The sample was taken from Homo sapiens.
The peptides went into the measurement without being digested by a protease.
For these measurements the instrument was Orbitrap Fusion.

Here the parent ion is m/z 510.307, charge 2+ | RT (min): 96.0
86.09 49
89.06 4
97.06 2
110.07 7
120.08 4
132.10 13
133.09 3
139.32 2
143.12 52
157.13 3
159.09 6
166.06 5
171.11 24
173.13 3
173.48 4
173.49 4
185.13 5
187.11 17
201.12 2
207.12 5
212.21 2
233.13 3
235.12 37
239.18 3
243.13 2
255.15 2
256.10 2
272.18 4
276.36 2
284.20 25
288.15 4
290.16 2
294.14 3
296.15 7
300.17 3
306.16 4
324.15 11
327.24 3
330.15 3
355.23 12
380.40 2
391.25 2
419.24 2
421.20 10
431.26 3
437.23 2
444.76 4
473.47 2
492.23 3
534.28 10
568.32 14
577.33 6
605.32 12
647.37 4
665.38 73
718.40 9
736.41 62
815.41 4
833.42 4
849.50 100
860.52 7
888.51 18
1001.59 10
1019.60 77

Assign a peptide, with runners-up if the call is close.
GLLAPHWLL [99%]

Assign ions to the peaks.
110.07  imm H
132.10  y1
143.12  a2
157.13  LA-CO internal
159.09  imm W
171.11  b2
185.13  LA internal
207.12  PH-CO internal
235.12  PH internal
272.18  WL-CO internal
284.20  b3
296.15  HW-CO internal
300.17  WL internal
306.16  APH internal
324.15  HW internal
327.24  a4
355.23  b4
421.20  PHW internal
431.26  y3
437.23  HWL internal
444.76  b8++
492.23  APHW internal
534.28  PHWL internal
568.32  y4
665.38  y5
736.41  y6
849.50  y7
860.52  a8
888.51  b8
1019.60  parent